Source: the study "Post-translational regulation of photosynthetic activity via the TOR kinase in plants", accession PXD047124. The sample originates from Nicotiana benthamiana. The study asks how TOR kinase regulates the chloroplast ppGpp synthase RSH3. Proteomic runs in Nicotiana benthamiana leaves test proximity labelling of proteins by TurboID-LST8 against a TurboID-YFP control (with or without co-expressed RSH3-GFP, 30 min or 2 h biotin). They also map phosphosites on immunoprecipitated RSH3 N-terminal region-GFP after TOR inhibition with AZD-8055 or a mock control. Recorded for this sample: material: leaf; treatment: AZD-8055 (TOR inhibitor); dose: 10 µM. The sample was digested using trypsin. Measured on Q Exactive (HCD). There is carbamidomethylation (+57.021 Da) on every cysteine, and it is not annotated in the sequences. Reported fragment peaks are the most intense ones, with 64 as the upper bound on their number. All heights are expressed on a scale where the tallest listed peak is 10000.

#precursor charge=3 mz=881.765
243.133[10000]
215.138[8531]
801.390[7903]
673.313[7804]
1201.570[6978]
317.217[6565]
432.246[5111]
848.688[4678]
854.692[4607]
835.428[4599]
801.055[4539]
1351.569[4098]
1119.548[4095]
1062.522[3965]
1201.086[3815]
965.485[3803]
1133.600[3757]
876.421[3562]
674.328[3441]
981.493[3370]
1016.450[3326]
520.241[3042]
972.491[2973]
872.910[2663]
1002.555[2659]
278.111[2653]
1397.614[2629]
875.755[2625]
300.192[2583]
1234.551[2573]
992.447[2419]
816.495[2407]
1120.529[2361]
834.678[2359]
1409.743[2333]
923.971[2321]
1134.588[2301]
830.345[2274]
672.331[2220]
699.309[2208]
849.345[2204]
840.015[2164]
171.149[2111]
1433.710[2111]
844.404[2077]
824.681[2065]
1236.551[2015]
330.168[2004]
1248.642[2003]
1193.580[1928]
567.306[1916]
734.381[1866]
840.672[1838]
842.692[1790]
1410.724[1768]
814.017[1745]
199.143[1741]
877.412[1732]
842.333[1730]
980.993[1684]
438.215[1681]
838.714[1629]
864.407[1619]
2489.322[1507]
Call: LEYNYNSHNVYIMADKQKN[+0.9840]GIK
Match confidence: almost certain
PTMs: deamidation on N19; Backbone bonds with an ion: 12 of 21
Assignments: {"215.14": "a2", "243.13": "b2", "300.19": "y3-NH3", "317.22": "y3", "432.25": "y4", "520.24": "b4", "567.31": "y10 2+", "699.31": "b11 2+", "801.06": "y20 3+", "801.39": "y20 3+ M+1", "816.50": "y7", "875.76": "precursor-H2O 3+", "923.97": "y16 2+", "972.49": "y17-NH3 2+", "980.99": "y17 2+", "981.49": "y17 2+ M+1", "1002.56": "y9", "1062.52": "y18 2+", "1119.55": "y19 2+", "1133.60": "y10", "1201.09": "y20 2+", "1234.55": "b10", "1397.61": "b11", "1409.74": "y12"}